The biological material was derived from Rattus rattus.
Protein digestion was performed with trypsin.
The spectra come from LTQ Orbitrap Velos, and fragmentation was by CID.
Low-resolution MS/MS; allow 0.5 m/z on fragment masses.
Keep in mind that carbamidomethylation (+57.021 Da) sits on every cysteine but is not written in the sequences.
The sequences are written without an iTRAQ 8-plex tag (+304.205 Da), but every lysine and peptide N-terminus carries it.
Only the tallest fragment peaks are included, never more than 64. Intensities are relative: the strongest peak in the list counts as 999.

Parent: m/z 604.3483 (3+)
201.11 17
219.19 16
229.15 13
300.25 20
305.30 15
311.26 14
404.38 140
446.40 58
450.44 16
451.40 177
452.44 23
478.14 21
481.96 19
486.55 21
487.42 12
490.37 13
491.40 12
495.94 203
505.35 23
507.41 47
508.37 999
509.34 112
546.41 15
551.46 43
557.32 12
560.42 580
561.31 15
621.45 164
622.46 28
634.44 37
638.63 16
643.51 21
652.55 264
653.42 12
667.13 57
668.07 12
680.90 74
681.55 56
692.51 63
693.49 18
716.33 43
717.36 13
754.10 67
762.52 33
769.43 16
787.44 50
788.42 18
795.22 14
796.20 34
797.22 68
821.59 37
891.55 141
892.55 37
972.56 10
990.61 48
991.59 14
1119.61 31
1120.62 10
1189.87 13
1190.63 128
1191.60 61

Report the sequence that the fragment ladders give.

From precursor m/z 604.3483 and charge 3+, the neutral mass comes to 1810.023 Da.

From a start of water plus a proton (19.018), the y ions read from the C-terminal end:
y1 451.40: +432.38 = K(+304.21)
y2 508.37: +56.97 = G
y3 621.45: +113.08 = L/I
y4 692.51: +71.06 = A
y5 821.59: +129.08 = E
Final y -> MH+: 989.44 = a stretch that the mass alone does not identify

b ladder (N-terminus first), start = proton (1.007):
b1 404.38: +403.37 = V with the terminal +304.21
b2 505.35: +100.97 = T
b3 634.44: +129.09 = E
b4 762.52: +128.08 = Q
b5 891.55: +129.03 = E
b6 990.61: +99.06 = V
b7 1119.61: +129.00 = E
b8 1190.63: +71.02 = A
Last b ion to whole peptide (MH+, less water): 602.39 = a stretch that the mass alone does not identify

For the matched peptide, VTEQEVEAIGK, the calculated mass is 1810.030 Da. The ladders do not distinguish L from I.

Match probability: 0.99
Matched peaks:
451.40,y1
508.37,y2
621.45,y3
692.51,y4
821.59,y5
404.38,b1
505.35,b2
634.44,b3
762.52,b4
891.55,b5
446.40,b5²⁺
990.61,b6
495.94,b6²⁺
1119.61,b7
560.42,b7²⁺
1190.63,b8
652.55,b9²⁺
680.90,b10²⁺
551.46,b7-H2O²⁺
643.51,b9-H2O²⁺
452.44,y1+i
509.34,y2+i
622.46,y3+i
693.49,y4+i
892.55,b5+i
991.59,b6+i
1120.62,b7+i
1191.60,b8+i